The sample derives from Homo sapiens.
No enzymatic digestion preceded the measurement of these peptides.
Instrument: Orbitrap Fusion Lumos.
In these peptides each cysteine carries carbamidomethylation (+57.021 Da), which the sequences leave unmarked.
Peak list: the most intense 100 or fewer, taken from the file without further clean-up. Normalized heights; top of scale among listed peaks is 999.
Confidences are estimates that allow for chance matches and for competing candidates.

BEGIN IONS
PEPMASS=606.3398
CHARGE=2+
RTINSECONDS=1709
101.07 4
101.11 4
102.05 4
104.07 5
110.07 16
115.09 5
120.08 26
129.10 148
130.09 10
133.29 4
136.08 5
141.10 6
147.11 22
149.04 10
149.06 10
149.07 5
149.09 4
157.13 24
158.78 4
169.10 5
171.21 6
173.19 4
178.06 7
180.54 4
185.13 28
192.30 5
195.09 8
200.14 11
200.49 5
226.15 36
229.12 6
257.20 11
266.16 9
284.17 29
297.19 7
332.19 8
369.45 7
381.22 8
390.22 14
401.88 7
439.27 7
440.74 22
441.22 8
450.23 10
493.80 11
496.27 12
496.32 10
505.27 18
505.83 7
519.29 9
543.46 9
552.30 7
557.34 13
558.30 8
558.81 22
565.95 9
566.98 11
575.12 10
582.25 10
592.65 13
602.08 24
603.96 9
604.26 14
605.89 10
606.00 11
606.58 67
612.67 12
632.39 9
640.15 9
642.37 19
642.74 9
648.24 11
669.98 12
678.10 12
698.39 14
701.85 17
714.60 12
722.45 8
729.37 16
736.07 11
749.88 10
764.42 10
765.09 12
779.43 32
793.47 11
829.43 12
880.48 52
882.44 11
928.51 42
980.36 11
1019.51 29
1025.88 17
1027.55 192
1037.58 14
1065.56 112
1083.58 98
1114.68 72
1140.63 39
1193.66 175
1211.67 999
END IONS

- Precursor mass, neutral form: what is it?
  1210.665 Da. Working: subtract the proton mass 1.00728 from the m/z, then multiply by 2.

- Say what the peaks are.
  147.11 (y1); 284.17 (y2); 642.37 (y5); 779.43 (y6); 390.22 (y6(2+)); 880.48 (y7); 440.74 (y7(2+)); 1027.55 (y8); 1140.63 (y9); 185.13 (b2); 332.19 (b3); 698.39 (b6); 829.43 (b7); 928.51 (b8); 1065.56 (b9); 129.10 (y1-H2O); 130.09 (y1-NH3); 266.16 (y2-H2O); 496.27 (y4-H2O); 505.27 (y8-H2O(2+)); 552.30 (b5-H2O); 157.13 (a2); 1037.58 (a9); 1211.67 (precursor); 101.11 (Imm-K); 110.07 (Imm-H); 120.08 (Imm-F)

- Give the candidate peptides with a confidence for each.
  - ALFTHKMVHK | high, 99%

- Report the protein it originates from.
  Zinc finger Y-chromosomal protein (ZFY, P08048), residues 498 to 507; number of other genes with the same peptide: 1.

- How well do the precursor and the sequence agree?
  Calculated m/z 606.3395 implies an error of +0.5 ppm.

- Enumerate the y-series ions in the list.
  y1, y2, y5, y6, y7, y8 and y9.